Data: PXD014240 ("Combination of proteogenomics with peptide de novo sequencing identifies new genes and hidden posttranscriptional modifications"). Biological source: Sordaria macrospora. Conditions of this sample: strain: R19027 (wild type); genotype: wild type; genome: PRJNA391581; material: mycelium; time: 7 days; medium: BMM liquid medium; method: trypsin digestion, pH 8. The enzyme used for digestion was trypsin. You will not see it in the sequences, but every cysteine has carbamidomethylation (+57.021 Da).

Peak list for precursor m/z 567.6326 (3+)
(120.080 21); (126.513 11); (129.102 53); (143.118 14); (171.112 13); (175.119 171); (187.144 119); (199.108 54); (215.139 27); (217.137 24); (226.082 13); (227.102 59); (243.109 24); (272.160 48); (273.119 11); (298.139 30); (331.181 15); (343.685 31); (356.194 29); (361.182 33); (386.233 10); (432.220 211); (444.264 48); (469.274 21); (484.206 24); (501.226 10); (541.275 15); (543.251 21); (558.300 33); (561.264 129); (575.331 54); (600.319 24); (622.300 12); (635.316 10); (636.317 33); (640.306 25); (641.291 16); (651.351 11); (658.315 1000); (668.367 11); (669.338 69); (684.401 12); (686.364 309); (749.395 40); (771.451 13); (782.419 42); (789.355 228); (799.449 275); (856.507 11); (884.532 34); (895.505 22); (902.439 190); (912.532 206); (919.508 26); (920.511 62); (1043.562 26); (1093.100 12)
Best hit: KAMLNQILMPEAADR
Certainty: very strong
Lower-ranked matches: -
PTMs: none | Chemical formula: C72H125N21O22S2 | Calculated mass: 1699.8749 Da | Precursor mass error: +0.6 ppm | Explained intensity: 82% | Bond coverage: 10 of 14 | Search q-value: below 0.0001 | Precursor neutral mass: 1699.876 Da | Residues whose order the peaks leave open: K1-M3, N5-Q6, A13-D14
Explained peaks: 658.315 -> y(6)+, 686.364 -> b(6)+, 799.449 -> b(7)+, 789.355 -> y(7)+, 432.220 -> y(4)+, 912.532 -> b(8)+, 902.439 -> y(8)+, 175.119 -> y(1)+, 561.264 -> y(5)+, 669.338 -> b(6)-NH3+, 227.102 -> internal-PE, 199.108 -> internal-PE-CO, 444.264 -> b(4)+, 782.419 -> b(7)-NH3+, 884.532 -> a(8)+, 361.182 -> y(3)+, 343.685 -> b(6)++, 298.139 -> internal-PEA, 356.194 -> internal-LNQ, 640.306 -> y(6)-H2O+, 243.109 -> internal-NQ, 484.206 -> internal-PEAAD, 895.505 -> b(8)-NH3+, 469.274 -> internal-LNQI, 543.251 -> y(5)-H2O+, 641.291 -> y(6)-NH3+, 541.275 -> b(5)-NH3+, 331.181 -> b(3)+, 771.451 -> a(7)+, 273.119 -> y(2)-NH3+